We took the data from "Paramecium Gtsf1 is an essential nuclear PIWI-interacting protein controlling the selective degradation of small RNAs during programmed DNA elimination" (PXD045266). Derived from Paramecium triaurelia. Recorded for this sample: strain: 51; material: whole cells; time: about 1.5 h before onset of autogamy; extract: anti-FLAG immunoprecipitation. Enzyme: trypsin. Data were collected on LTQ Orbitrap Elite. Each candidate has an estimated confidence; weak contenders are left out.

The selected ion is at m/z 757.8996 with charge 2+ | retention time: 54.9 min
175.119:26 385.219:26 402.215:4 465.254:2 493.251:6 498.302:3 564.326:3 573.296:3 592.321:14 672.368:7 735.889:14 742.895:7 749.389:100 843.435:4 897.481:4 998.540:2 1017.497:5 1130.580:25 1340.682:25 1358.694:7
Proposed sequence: RLDLSSPQTNLDR - 99%
PTMs: none
Elemental formula: C62H107N21O23
Calculated monoisotopic mass: 1513.7849 Da
Backbone bonds with an ion: 6 of 12
Precursor neutral mass: 1513.785 Da
Residues the ladder does not order: L2-D3, P7-Q8, T9-D12
Assignments: 175.12 -> y1; 843.44 -> y7; 1017.50 -> y9; 1130.58 -> y10; 1358.69 -> y12; 385.22 -> b3; 498.30 -> b4; 672.37 -> b6; 897.48 -> b8; 1340.68 -> b12; 749.39 -> parent-NH3++